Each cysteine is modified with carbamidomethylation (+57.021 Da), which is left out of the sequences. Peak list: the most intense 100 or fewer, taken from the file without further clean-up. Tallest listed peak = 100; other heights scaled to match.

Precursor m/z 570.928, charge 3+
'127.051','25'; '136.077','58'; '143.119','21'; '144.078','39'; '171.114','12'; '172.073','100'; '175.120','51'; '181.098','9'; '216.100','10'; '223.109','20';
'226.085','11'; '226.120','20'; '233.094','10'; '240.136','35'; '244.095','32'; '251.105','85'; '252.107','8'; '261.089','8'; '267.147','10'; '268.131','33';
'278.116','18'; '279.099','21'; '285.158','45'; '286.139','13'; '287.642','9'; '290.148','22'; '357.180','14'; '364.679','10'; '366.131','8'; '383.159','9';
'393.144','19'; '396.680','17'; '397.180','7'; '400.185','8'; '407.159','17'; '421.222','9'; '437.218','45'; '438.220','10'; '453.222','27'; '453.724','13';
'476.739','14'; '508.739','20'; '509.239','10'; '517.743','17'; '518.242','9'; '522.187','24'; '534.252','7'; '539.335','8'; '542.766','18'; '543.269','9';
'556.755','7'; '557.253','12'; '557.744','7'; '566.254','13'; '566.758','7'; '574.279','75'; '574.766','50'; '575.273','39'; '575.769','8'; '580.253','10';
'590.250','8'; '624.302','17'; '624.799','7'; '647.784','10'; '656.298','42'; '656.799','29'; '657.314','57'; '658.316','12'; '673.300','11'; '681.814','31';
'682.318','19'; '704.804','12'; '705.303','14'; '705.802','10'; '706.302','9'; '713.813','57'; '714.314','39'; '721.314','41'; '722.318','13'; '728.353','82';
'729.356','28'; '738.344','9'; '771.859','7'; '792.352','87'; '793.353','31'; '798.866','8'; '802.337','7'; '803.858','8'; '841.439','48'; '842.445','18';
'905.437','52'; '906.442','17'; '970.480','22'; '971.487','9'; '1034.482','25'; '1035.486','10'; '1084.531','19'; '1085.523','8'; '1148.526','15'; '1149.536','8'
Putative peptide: NGLDYNELAM[+15.9949]HFDR
Confidence: confident
Other possibilities: none close
Molecular formula: C73H107N21O25S | Monoisotopic mass: 1709.7468 Da | Explained intensity: 88% | Measured neutral mass: 1709.762 Da | Order not fixed by the main ion series: none
Annotated peaks: y1 = 175.120; y2 = 290.148; y3 = 437.218; y4 = 574.279; y4++ = 287.642; y5 = 721.314; y6 = 792.352; y6++ = 396.680; y7 = 905.437; y7++ = 453.222; y8 = 1034.482; y8++ = 517.743; y9 = 1148.526; y9++ = 574.766; y10++ = 656.298; y11++ = 713.813; y13++ = 798.866; b2 = 172.073; b3 = 285.158; b4 = 400.185; y4-NH3 = 557.253; y5-CH4SO = 657.314; y6-CH4SO = 728.353; y6-CH4SO++ = 364.679; y7-CH4SO = 841.439; y7-CH4SO++ = 421.222; y8-CH4SO = 970.480; y8-H2O++ = 508.739; y9-CH4SO = 1084.531; y9-CH4SO++ = 542.766; y9-NH3++ = 566.254; y10-CH4SO++ = 624.302; y10-NH3++ = 647.784; y11-CH4SO++ = 681.814; y11-H2O++ = 704.804; y11-NH3++ = 705.303; b3-H2O = 267.147; b3-NH3 = 268.131; b4-NH3 = 383.159; a2 = 144.078; internal GL-CO = 143.119; internal GL = 171.114; internal NE-CO = 216.100; internal NE-H2O = 226.085; internal NE = 244.095; internal DY-CO = 251.105; internal YN = 278.116; internal DY = 279.099; internal NEL = 357.180; internal DYN = 393.144; internal YNE = 407.159; internal DYNE = 522.187; Imm-Y = 136.077; internal DY-CO isotope = 252.107; y6++ isotope = 397.180; y3 isotope = 438.220; y7++ isotope = 453.724; y8-H2O++ isotope = 509.239; y8++ isotope = 518.242; y9-CH4SO++ isotope = 543.269; y9-NH3++ isotope = 566.758; y9++ isotope = 575.273; y10-CH4SO++ isotope = 624.799; y10++ isotope = 656.799; y5-CH4SO isotope = 658.316; y11-CH4SO++ isotope = 682.318; y11-NH3++ isotope = 705.802; y11-NH3++ 2nd isotope = 706.302; y11++ isotope = 714.314; y5 isotope = 722.318; y6-CH4SO isotope = 729.356; y6 isotope = 793.353; y7-CH4SO isotope = 842.445; y7 isotope = 906.442; y8-CH4SO isotope = 971.487; y8 isotope = 1035.486; y9 isotope = 1149.536

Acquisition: The sample comes from Homo sapiens. Proteins were digested with trypsin. Fragment ions were generated by HCD.